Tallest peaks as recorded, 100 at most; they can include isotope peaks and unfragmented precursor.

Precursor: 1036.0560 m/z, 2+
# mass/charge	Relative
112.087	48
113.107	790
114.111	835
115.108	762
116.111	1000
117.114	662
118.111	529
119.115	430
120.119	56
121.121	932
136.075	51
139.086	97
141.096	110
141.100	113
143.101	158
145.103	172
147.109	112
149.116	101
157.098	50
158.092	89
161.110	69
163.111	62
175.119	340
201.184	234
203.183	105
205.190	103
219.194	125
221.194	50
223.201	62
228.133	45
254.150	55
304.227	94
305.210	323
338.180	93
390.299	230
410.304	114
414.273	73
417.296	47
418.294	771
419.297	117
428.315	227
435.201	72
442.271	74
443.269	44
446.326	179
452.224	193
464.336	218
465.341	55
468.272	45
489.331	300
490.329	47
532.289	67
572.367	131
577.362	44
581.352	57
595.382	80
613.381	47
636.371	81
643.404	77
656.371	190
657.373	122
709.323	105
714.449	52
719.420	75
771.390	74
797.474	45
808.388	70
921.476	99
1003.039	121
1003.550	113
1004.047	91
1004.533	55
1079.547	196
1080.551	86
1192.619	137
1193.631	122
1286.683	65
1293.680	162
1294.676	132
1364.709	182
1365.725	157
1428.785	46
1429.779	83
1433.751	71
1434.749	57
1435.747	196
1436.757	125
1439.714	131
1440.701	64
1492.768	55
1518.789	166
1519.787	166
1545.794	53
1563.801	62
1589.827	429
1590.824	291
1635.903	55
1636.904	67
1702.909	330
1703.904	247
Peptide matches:
1. [+304.2054]-IAM[+15.9949]AATLGTLVQQ[+0.9840]NYR, 90%
2. [+304.2054]-IAM[+15.9949]AATLGTLVQ[+0.9840]QNYR, 5%
Localization is not certain.
Monoisotopic mass: 2070.1086 Da; Precursor mass error: -5.4 ppm; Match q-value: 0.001; Protein match: Protein fucoxanthin chlorophyll a/c protein (Lhcf17, B7GC99); Residues: 80-95; Precursor neutral mass: 2070.097 Da; Order taken from the database: G8-T9, Q12-Q13
Peaks accounted for, assuming the first:
| m/z | ion |
|---|---|
| 175.119 | y1 |
| 338.180 | y2 |
| 452.224 | y3 |
| 709.323 | y5 |
| 808.388 | y6 |
| 921.476 | y7 |
| 1079.547 | y9 |
| 1192.619 | y10 |
| 1293.680 | y11 |
| 1364.709 | y12 |
| 1435.747 | y13 |
| 418.294 | b1 |
| 489.331 | b2 |
| 636.371 | b3 |
| 158.092 | y1-NH3 |
| 435.201 | y3-NH3 |
| 1004.533 | y8-H2O |
| 1518.789 | y14-CH4SO |
| 1589.827 | y15-CH4SO |
| 572.367 | b3-CH4SO |
| 643.404 | b4-CH4SO |
| 390.299 | a1 |
| 112.087 | R-NH3 immonium |
| 136.075 | Y immonium |
| 305.210 | tag ion |
| 113.107 | reporter |
| 114.111 | reporter |
| 115.108 | reporter |
| 116.111 | reporter |
| 117.114 | reporter |
| 118.111 | reporter |
| 119.115 | reporter |
| 120.119 | reporter |
| 121.121 | reporter |
| 419.297 | b1 13C |
| 1080.551 | y9 13C |
| 1193.631 | y10 13C |
| 1294.676 | y11 13C |
| 1436.757 | y13 13C |
| 1519.787 | y14-CH4SO 13C |
| 1590.824 | y15-CH4SO 13C |

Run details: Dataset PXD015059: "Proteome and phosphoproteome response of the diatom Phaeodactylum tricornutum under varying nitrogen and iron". Organism(s): Phaeodactylum tricornutum. Conditions of this sample: material: cells. Protease for the digest: trypsin. The mass spectrometer used for acquisition was LTQ Orbitrap Velos.